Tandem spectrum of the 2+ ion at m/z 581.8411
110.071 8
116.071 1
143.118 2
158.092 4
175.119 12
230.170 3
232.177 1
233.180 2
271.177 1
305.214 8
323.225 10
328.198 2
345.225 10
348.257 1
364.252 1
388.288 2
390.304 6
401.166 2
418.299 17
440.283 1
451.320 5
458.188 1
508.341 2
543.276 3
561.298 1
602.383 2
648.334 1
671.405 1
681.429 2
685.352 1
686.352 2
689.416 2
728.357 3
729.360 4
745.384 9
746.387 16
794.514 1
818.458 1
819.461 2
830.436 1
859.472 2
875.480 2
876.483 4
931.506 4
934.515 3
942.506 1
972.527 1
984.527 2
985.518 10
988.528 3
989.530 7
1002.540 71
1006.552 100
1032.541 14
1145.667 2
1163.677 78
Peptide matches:
* [TMTpro]-LPSSEGLR	99%
Formula: C44[13C]7H88N12[15N]2O16
Mass error: -0.2 ppm
Explained intensity: 18%
Cleavages seen: 7 of 7
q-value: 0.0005
Source protein: Microtubule-associated protein 1S (Map1s, P0C5W1)
Residues: 194-201
Species: Rattus norvegicus
Measured neutral mass: 1161.668 Da
Order not shown by the fragments: none
Peak assignments: y1 = 175.119; y3 = 345.225; y5 = 561.298; y6 = 648.334; y7 = 745.384; b1 = 418.299; b3 = 602.383; b4 = 689.416; b5 = 818.458; b6 = 875.480; y1-NH3 = 158.092; y2-NH3 = 271.177; y3-NH3 = 328.198; y7-NH3 = 728.357; b4-H2O = 671.405; a1 = 390.304; whole tag = 305.214

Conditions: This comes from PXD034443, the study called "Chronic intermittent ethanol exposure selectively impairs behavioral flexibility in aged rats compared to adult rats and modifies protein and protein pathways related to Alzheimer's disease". The sample comes from Rattus norvegicus. The sample: material: hippocampus; time: aged (70 weeks old at start); tmt mix: ethanol gavage and water gavage rats; fraction: 1. Enzyme used for proteolysis: trypsin. Instrument used: Q Exactive HF.